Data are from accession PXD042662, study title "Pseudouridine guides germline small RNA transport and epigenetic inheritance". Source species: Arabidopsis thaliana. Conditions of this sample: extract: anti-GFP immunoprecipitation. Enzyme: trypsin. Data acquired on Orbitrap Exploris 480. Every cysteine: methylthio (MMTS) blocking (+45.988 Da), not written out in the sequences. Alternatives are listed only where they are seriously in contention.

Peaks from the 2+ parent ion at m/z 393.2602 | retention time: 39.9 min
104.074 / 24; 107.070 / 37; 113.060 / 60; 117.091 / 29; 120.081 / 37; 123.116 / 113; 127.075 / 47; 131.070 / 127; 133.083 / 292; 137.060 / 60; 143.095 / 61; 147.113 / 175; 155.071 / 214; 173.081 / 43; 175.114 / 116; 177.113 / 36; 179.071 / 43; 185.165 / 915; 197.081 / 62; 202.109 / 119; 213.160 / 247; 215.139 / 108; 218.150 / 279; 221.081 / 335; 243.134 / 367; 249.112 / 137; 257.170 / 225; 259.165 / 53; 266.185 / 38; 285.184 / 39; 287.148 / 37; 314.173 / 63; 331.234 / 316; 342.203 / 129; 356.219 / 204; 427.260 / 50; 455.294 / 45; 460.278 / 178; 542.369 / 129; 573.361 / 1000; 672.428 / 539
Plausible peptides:
* IVLELAK (0.99)
Molecular formula: C37H68N8O10
Precursor error: +0.0 ppm
Backbone bonds with an ion: 6 of 6
Observed mass: 784.506 Da
Residues whose order the peaks leave open: none
Peak assignments: y5 = 573.361, a2 = 185.165, y6 = 672.428, int(LE) = 243.134, y3 = 331.234, y2 = 218.150, b2 = 213.160, int(LEL) = 356.219, y4 = 460.278, y1 = 147.113, int(VLE) = 342.203, int(LE-CO) = 215.139, int(ELA) = 314.173